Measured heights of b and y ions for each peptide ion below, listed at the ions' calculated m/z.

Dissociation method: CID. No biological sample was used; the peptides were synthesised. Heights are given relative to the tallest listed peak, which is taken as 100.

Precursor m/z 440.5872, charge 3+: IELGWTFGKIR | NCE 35
175.119	1	y1
208.653	1	y3^2
237.163	1	y4^2
243.134	15	b2
288.203	1	y2
310.698	1	y5^2
356.218	1	b3
361.221	1	y6^2
413.239	1	b4
416.298	1	y3
454.261	1	y7^2
473.319	1	y4
482.772	9	y8^2
516.779	1	b9^2
539.314	100	y9^2
599.319	1	b5
603.835	22	y10^2
620.388	1	y5
700.366	1	b6
721.436	1	y6
904.456	1	b8
907.515	1	y7
964.536	1	y8
1032.551	1	b9

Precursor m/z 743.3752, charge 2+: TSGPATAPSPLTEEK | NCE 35
246.108	1	b3
276.155	1	y2
343.161	1	b4
402.211	1	y7^2
405.198	1	y3
414.198	3	b5
486.256	1	y9^2
506.246	4	y4
515.246	6	b6
536.780	1	y10^2
572.298	1	y11^2
586.283	15	b7
619.330	1	y5
620.825	20	y12^2
649.335	25	y13^2
692.851	2	y14^2
716.383	9	y6
770.368	3	b9
803.415	2	y7
900.467	100	y8
971.504	47	y9
980.505	2	b11
1072.552	16	y10
1081.552	1	b12
1143.589	2	y11
1210.595	2	b13
1240.642	1	y12
1297.663	1	y13
1339.638	2	b14
1384.695	1	y14

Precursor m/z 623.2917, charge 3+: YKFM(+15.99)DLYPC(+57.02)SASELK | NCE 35
195.123	1	y3^2
220.121	1	b3^2
260.197	3	y2
274.158	1	y5^2
292.166	1	b2
317.674	1	y6^2
351.152	1	b5^2
389.239	1	y3
407.694	3	b6^2
439.234	1	b3
446.216	100	y8^2
476.271	2	y4
489.225	20	b7^2
527.747	10	y9^2
537.752	3	b8^2
547.309	2	y5
584.289	1	y10^2
586.269	2	b4
634.341	5	y6
641.803	1	y11^2
661.283	2	b10^2
696.802	1	b11^2
701.296	1	b5
715.321	1	y12^2
740.318	1	b12^2
788.855	3	y13^2
794.371	3	y7
804.839	2	b13^2
814.380	10	b6
852.902	1	y14^2
861.381	2	b14^2
891.424	38	y8
977.444	35	b7
1054.487	2	y9
1074.496	1	b8
1234.527	1	b9
1282.598	1	y11
1321.559	1	b10
1479.628	1	b12

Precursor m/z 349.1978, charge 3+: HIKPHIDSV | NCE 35
118.086	8	y1
126.079	1	b2^2
205.118	3	y2
251.150	3	b2
307.182	2	b5^2
320.145	1	y3
334.174	95	y6^2
363.724	5	b6^2
379.245	1	b3
398.222	1	y7^2
421.238	22	b7^2
433.229	1	y4
454.764	1	y8^2
464.754	100	b8^2
476.298	1	b4
570.288	1	y5
613.357	1	b5
667.341	1	y6
795.436	1	y7

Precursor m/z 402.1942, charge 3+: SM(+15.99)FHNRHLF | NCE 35
166.086	20	y1
235.075	9	b2
260.105	1	b4^2
279.170	10	y2
317.126	1	b5^2
343.690	7	y5^2
382.143	5	b3
395.177	3	b6^2
412.220	16	y6^2
416.229	1	y3
463.706	33	b7^2
485.754	100	y7^2
519.202	3	b4
520.248	51	b8^2
559.272	17	y8^2
572.330	1	y4
633.245	1	b5
686.373	3	y5
789.346	1	b6
823.432	1	y6
926.405	1	b7